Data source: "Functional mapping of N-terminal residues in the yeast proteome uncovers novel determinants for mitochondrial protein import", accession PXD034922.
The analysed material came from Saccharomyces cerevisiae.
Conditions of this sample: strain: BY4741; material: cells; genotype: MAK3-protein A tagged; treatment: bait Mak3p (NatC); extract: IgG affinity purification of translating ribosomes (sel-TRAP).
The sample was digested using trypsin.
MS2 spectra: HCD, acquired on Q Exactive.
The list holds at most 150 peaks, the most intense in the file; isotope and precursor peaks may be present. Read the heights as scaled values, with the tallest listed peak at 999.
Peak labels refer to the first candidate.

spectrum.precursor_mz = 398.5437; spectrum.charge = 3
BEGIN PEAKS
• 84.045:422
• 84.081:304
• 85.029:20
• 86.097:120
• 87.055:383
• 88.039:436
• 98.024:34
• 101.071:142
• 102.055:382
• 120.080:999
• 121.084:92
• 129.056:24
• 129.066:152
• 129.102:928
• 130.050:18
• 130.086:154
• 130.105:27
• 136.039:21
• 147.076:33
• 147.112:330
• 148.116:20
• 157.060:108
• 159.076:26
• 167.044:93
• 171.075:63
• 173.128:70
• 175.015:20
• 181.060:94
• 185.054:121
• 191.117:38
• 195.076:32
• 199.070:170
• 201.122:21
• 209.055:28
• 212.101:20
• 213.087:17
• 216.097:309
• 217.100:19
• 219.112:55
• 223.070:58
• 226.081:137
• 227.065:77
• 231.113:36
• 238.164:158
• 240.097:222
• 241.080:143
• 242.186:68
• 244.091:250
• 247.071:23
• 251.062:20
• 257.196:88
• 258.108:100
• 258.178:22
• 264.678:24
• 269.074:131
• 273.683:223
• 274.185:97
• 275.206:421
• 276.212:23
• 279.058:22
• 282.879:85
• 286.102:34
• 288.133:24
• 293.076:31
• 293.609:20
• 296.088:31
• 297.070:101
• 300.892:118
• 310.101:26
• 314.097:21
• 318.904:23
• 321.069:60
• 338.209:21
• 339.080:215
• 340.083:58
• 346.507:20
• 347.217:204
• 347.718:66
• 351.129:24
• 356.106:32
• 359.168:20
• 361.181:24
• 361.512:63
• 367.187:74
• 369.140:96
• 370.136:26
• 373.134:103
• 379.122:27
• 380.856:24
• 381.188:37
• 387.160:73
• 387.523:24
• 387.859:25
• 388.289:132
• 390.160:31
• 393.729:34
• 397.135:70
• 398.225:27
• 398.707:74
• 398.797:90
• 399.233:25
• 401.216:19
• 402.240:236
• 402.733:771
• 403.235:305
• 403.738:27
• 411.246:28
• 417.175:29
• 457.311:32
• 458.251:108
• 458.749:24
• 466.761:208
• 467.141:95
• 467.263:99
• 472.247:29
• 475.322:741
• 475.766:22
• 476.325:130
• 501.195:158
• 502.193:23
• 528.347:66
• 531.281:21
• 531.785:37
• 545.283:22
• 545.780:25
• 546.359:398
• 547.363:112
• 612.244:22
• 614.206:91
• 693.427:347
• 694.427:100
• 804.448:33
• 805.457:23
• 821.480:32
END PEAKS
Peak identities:
ion	m/z
y_1 +K	147.112
y_2 +K	275.206
y_3 +I	388.289
y_4 +S	475.322
y_4++	238.164
y_5 +A	546.359
y_5++	273.683
y_6 +F	693.427
y_6++	347.217
y_7 +Q	821.480
y_7++	411.246
y_8++ +E	475.766
b_2 +NE	244.091
b_3 +E	373.134
b_4 +Q	501.195
y_1-H2O	129.102
y_1-NH3	130.086
y_2-H2O	257.196
y_2-NH3	258.178
y_4-H2O	457.311
y_5-H2O	528.347
y_5-H2O++	264.678
y_6-H2O++	338.209
y_7-H2O++	402.240
y_7-NH3++	402.733
y_8-H2O++	466.761
y_9-H2O++	531.281
b_2-H2O	226.081
b_2-NH3	227.065
b_3-NH3	356.106
a_1	87.055
a_2	216.097
int. AS	159.076
int. SI-CO	173.128
int. FA-CO	191.117
int. SI	201.122
int. FA	219.112
int. EQ-H2O	240.097
int. IK	242.186
int. EQ	258.108
immonium E-H2O	84.045
immonium K-NH3	84.081
immonium L/I	86.097
immonium Q	101.071
immonium E	102.055
immonium F	120.080
immonium F 13C	121.084
y_1-H2O 13C	130.105
y_1 13C	148.116
a_2 13C	217.100
y_5++ 13C	274.185
y_2 13C	276.212
y_6++ 13C	347.718
y_7-NH3++ 13C	403.235
y_7-NH3++ 13C2	403.738
y_8-H2O++ 13C	467.263
y_4 13C	476.325
b_4 13C	502.193
y_5 13C	547.363
y_6 13C	694.427
Proposed peptides:
#1 NEEQFASIKK (near certain)
Chemical formula: C52H84N14O18
Precursor mass error: +0.4 ppm
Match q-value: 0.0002
From protein: N-alpha-acetyltransferase 30 (MAK3, Q03503)
Protein positions: 12-21
Protein's organism: Saccharomyces cerevisiae
Precursor neutral mass: 1192.609 Da